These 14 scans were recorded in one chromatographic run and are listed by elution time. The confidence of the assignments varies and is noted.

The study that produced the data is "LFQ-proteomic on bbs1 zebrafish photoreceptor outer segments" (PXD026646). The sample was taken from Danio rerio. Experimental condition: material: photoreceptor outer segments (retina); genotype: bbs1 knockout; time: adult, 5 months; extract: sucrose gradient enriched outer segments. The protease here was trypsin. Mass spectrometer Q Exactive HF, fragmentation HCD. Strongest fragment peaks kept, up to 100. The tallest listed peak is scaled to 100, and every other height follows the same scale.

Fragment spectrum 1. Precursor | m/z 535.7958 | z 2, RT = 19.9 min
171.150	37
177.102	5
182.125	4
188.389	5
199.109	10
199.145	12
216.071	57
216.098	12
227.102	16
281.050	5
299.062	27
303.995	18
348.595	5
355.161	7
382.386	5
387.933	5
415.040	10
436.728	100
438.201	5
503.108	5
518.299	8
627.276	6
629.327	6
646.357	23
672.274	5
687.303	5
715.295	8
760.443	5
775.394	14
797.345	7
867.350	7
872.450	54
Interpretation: VVPEQSGQVK
How sure: 0.90
Bonds covered: 4 of 9; Observed mass: 1069.577 Da; Residues whose order the peaks leave open: S6-K10
What each peak is: 518.299 y5+, 646.357 y6+, 775.394 y7+, 872.450 y8+, 436.728 y8++, 199.145 b2+, 629.327 y6-NH3+, 171.150 a2+, 199.109 PE-CO internal, 216.098 QS internal, 227.102 PE internal, 355.161 PEQ internal, 627.276 PEQSGQ internal

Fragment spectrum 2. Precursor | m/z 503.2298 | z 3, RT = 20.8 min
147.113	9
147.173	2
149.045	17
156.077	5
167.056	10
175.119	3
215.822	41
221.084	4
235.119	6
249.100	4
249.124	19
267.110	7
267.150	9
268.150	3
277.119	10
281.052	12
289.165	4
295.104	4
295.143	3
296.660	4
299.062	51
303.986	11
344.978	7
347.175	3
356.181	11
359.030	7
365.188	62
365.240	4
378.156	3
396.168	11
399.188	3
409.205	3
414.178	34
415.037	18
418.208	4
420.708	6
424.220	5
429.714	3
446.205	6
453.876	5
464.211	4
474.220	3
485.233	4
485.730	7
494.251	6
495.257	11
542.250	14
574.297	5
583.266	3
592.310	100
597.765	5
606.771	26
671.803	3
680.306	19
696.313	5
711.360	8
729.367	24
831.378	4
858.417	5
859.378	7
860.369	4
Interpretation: FFEHERENENR selected as M+1
How sure: 0.90
Bonds covered: 7 of 10; Observed mass: 1506.668 Da (M+1 peak); Residues whose order the peaks leave open: H4-E5, R6-N8
What each peak is: 175.119 y1+, 289.165 y2+, 418.208 y3+, 409.205 y6++, 542.250 y8++, 606.771 y9++, 680.306 y10++, 453.876 y10+++, 295.143 b2+, 597.765 y9-H2O++, 671.803 y10-NH3++, 267.150 a2+

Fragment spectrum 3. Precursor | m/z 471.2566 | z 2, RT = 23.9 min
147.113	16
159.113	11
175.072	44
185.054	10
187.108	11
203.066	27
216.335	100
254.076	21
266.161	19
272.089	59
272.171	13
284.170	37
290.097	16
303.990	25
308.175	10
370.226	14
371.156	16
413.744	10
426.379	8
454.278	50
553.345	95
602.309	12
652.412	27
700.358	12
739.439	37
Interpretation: DSSVVGIHK
How sure: 0.99
Bonds covered: 7 of 8; Observed mass: 940.499 Da; Residues whose order the peaks leave open: G6-I7
What each peak is: 147.113 y1+, 284.170 y2+, 454.278 y4+, 553.345 y5+, 652.412 y6+, 739.439 y7+, 370.226 y7++, 413.744 y8++, 203.066 b2+, 290.097 b3+, 266.161 y2-H2O+, 185.054 b2-H2O+, 272.089 b3-H2O+, 371.156 b4-H2O+, 175.072 a2+, 159.113 SV-CO internal, 187.108 SV internal

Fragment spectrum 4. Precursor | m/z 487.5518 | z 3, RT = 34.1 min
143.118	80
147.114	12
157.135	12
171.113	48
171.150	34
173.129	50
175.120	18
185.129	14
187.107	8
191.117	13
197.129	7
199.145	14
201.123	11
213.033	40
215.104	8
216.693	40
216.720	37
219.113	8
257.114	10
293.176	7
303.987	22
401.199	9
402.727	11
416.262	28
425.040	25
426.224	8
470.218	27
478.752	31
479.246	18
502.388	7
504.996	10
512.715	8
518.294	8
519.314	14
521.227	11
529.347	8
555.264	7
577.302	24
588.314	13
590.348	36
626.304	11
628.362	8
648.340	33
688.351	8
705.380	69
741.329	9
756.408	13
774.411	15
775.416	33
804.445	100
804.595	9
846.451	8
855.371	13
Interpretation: SLM[+15.9949]AWNDAENHR selected as M+1
How sure: 0.90
Bonds covered: 8 of 11; Observed mass: 1459.634 Da (M+1 peak); Residues whose order the peaks leave open: S1-L2, M3-A4, N10-H11
What each peak is: 175.120 y1+, 426.224 y3+, 555.264 y4+, 626.304 y5+, 741.329 y6+, 855.371 y7+, 521.227 y8++, 201.123 b2+, 512.715 y8-NH3++, 173.129 a2+

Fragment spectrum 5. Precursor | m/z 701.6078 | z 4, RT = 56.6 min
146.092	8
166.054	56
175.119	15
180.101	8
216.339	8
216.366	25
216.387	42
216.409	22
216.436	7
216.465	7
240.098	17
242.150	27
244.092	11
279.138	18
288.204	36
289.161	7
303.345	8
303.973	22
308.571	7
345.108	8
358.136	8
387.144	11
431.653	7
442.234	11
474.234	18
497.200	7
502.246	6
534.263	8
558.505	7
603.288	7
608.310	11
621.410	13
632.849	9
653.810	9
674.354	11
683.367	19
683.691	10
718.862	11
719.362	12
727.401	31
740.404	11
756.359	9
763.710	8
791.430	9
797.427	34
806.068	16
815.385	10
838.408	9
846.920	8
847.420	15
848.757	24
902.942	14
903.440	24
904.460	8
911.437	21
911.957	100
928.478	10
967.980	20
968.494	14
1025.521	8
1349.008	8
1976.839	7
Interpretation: LQQQQELLEQQLQQHHQNASFAR selected as M+1
How sure: 0.90
Bonds covered: 7 of 22; Observed mass: 2802.402 Da (M+1 peak); Residues whose order the peaks leave open: L1-Q2, Q3-L7, L12-Q14, H15-A22
What each peak is: 175.119 y1+, 534.263 y9++, 718.862 y12++, 846.920 y14++, 911.437 y15++, 967.980 y16++, 242.150 b2+, 653.810 y11-NH3++, 838.408 y14-NH3++, 902.942 y15-NH3++, 608.310 b5-H2O+, 928.478 b15-NH3++, 719.362 y12++ 13C, 847.420 y14++ 13C, 903.440 y15-NH3++ 13C

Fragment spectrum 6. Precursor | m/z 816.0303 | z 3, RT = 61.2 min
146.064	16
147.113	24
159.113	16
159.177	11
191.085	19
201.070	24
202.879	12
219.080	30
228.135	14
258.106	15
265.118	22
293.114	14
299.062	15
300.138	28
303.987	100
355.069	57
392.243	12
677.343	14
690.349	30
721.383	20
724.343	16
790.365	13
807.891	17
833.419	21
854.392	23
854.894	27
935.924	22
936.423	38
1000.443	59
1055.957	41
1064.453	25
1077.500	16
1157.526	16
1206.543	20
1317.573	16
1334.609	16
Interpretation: MSVQEYEMIQEEDEQC[+57.0215]LRK selected as M+1
How sure: 0.99
Bonds covered: 12 of 18; Observed mass: 2445.069 Da (M+1 peak); Residues whose order the peaks leave open: E7-M8, E12-D13, E14-R18
What each peak is: 147.113 y1+, 833.419 y6+, 1077.500 y8+, 1206.543 y9+, 1334.609 y10+, 724.343 y11++, 854.392 y13++, 935.924 y14++, 1000.443 y15++, 1064.453 y16++, 1157.526 y18++, 219.080 b2+, 1317.573 y10-NH3+, 1055.957 y16-NH3++, 201.070 b2-H2O+, 300.138 b3-H2O+, 191.085 a2+, 228.135 VQ internal, 258.106 QE internal, 265.118 EY-CO internal, 293.114 EY internal, 854.894 y13++ 13C, 936.423 y14++ 13C

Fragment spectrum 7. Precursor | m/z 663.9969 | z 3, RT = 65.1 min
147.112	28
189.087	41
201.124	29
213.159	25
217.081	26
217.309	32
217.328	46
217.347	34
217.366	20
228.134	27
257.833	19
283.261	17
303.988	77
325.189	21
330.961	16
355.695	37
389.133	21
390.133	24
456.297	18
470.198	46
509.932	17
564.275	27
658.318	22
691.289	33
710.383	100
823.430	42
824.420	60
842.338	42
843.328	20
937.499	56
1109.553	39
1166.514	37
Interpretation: DMHEVTEPLNIPEVTHK selected as M+1
How sure: 0.90
Bonds covered: 5 of 16; Observed mass: 1988.969 Da (M+1 peak); Residues whose order the peaks leave open: D1-E7, L9-N10, P12-H16
What each peak is: 147.112 y1+, 710.383 y6+, 355.695 y6++, 842.338 b7+, 470.198 b8++, 1166.514 b10+, 325.189 PLN internal, 564.275 PEVTH internal

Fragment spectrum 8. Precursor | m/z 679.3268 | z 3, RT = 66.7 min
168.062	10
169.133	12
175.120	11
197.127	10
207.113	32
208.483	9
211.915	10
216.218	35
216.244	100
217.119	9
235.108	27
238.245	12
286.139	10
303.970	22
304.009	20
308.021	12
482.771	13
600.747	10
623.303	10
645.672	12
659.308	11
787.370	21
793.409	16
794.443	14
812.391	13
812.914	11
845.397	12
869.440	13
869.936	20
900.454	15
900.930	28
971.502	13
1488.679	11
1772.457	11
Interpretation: AYLNC[+57.0215]DRYSVGLLDM[+15.9949]TK selected as M+1
How sure: 0.90
Bonds covered: 4 of 16; Observed mass: 2034.959 Da (M+1 peak); Residues whose order the peaks leave open: A1-Y2, L3-N4, C5-V10, G11-L12, L13-K17
What each peak is: 623.303 y5+, 793.409 y7+, 787.370 y13++, 900.930 y15++, 235.108 b2+, 207.113 a2+

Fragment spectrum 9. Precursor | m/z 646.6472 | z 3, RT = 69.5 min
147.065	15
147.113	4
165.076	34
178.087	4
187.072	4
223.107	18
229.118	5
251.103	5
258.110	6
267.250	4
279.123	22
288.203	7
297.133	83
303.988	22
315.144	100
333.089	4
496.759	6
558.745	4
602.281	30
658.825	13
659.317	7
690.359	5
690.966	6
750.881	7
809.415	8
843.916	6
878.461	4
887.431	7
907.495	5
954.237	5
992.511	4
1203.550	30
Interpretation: YSGEALLPC[+57.0215]HFTGSEIR selected as M+1
How sure: 0.90
Bonds covered: 7 of 16; Observed mass: 1936.920 Da (M+1 peak); Residues whose order the peaks leave open: G3-E4, A5-L6, P8-H10, F11-E15, I16-R17
What each peak is: 288.203 y2+, 809.415 y7+, 1203.550 y10+, 602.281 y10++, 658.825 y11++, 750.881 y13++, 843.916 y15++, 887.431 y16++, 251.103 b2+, 223.107 a2+, 258.110 GEA internal

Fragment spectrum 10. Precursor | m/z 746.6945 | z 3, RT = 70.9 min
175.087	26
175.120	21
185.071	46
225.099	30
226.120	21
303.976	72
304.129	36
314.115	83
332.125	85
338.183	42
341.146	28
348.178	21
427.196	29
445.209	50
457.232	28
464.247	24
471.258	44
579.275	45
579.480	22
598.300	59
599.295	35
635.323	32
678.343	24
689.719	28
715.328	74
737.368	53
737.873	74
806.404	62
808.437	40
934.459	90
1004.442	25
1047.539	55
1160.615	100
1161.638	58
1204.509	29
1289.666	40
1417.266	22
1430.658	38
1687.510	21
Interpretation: SHIPYPIPQDYQYGISC[+57.0215]AK selected as M+1
How sure: 0.90
Bonds covered: 6 of 18; Observed mass: 2237.062 Da (M+1 peak); Residues whose order the peaks leave open: S1-H2, P4-Y5, P8-Y13, G14-K19
What each peak is: 635.323 y6+, 715.328 y12++, 225.099 b2+, 338.183 b3+, 598.300 b5+, 348.178 b6++, 808.437 b7+

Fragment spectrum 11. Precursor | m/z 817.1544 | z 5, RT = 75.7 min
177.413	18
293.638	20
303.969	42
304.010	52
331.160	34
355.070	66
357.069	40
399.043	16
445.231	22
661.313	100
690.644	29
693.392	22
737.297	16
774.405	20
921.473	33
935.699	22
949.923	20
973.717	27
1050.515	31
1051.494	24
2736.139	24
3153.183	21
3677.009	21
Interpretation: TM[+15.9949]MEEEQN[+0.9840]GTHHDRFDDPDSTLAENIEFLPNSESK selected as M+1
How sure: 0.45
Could also be: TM[+15.9949]MEEEQNGTHHDRFDDPDSTLAEN[+0.9840]IEFLPNSESK selected as M+1, 0.10; other, 0.45
Observed mass: 4080.736 Da (M+1 peak)
What each peak is (top candidate): 661.313 y6+, 331.160 y6++, 774.405 y7+, 921.473 y8+, 1050.515 y9+

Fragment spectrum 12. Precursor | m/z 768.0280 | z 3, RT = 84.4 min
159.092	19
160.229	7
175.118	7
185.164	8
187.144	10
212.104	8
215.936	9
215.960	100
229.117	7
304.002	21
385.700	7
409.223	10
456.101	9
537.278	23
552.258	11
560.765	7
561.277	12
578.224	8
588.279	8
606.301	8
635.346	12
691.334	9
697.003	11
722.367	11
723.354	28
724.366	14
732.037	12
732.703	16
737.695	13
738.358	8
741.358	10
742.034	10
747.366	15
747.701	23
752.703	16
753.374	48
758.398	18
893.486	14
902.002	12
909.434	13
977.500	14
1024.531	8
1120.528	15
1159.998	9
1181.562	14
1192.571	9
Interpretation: GDILHVTSQDDPNWWQAYR selected as M+1
How sure: 0.90
Bonds covered: 7 of 18; Observed mass: 2301.062 Da (M+1 peak); Residues whose order the peaks leave open: G1-V6, T7-D11, P12-N13, A17-Y18
What each peak is: 175.118 y1+, 409.223 y3+, 537.278 y4+, 723.354 y5+, 909.434 y6+, 1120.528 y8+, 560.765 y8++, 635.346 b6+, 1181.562 b11+, 552.258 y8-NH3++, 159.092 immonium W

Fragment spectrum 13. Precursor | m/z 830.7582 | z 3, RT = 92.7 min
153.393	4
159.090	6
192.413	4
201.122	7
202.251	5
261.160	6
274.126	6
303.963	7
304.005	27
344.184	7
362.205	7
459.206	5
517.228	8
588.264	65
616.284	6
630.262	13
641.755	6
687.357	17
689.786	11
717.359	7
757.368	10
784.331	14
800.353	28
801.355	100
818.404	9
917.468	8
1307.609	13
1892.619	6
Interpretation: FIIGESQAGEQPTLTVMPGQVMR selected as M+1
How sure: 0.60
Could also be: other, 0.40
Observed mass: 2489.253 Da (M+1 peak)
What each peak is: 687.357 y6+, 344.184 y6++, 818.404 y7+, 917.468 y8+, 261.160 b2+

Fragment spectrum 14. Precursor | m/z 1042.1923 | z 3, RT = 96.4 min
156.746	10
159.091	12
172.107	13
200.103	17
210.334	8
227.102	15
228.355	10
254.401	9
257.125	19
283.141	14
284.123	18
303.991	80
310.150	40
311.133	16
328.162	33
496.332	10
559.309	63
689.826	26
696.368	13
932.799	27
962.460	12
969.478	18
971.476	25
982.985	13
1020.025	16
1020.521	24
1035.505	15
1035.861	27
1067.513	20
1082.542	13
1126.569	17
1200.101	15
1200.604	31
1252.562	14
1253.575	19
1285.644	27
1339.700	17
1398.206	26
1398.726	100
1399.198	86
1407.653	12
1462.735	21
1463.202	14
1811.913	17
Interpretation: QAGAPEGLFNVVQGGQETGSLLC[+57.0215]LHPSVEK selected as M+2
How sure: 0.90
Bonds covered: 11 of 29; Observed mass: 3123.555 Da (M+2 peak); Residues whose order the peaks leave open: Q1-A2, P5-L8, N10-V11, V12-Q13, G14-T18, G19-L22, C23-L24, P26-K30
What each peak is: 559.309 y5+, 696.368 y6+, 969.478 y8+, 1339.700 y12+, 1811.913 y17+, 1020.025 y19++, 1126.569 y21++, 1200.101 y22++, 1398.206 y26++, 200.103 b2+, 257.125 b3+, 328.162 b4+, 310.150 b4-H2O+, 311.133 b4-NH3+, 1067.513 b11-NH3+, 172.107 a2+, 1035.505 p-H2O+++, 1035.861 p-NH3+++, 284.123 PEG internal, 1020.521 y19++ 13C, 1200.604 y22++ 13C